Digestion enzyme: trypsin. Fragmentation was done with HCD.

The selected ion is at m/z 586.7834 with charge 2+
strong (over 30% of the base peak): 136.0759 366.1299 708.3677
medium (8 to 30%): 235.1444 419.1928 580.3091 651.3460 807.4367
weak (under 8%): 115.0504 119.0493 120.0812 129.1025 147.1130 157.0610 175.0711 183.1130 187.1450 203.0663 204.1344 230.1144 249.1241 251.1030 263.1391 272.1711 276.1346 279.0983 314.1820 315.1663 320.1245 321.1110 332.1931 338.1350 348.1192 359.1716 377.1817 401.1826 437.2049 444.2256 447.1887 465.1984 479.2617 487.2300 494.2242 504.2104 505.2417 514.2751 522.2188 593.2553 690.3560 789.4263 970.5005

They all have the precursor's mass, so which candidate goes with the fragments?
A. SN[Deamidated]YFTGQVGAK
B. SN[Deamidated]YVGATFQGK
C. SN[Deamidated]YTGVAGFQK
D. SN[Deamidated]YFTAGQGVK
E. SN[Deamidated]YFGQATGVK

B
Matched b and y ion counts: 5 for A, 14 for B, 6 for C, 5 for D and 5 for E.

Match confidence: 0.99
Annotation:
y1: 147.1130
y2: 204.1344
y3: 332.1931
y4: 479.2617
y5: 580.3091
y6: 651.3460
y7: 708.3677
y8: 807.4367
y9: 970.5005
b2: 203.0663
b3: 366.1299
b4: 465.1984
b5: 522.2188
b6: 593.2553
y1-H2O: 129.1025
y3-H2O: 314.1820
y3-NH3: 315.1663
y7-H2O: 690.3560
y8-H2O: 789.4263
b3-H2O: 348.1192
b4-H2O: 447.1887
b5-H2O: 504.2104
a2: 175.0711
a3: 338.1350
a4: 437.2049
a5: 494.2242
int. GAT: 230.1144
int. YV-CO: 235.1444
int. TF: 249.1241
int. N[Deamidated]Y-CO: 251.1030
int. YV: 263.1391
int. FQ: 276.1346
int. N[Deamidated]Y: 279.0983
int. TFQ-H2O: 359.1716
int. TFQ: 377.1817
imm F: 120.0812
imm Y: 136.0759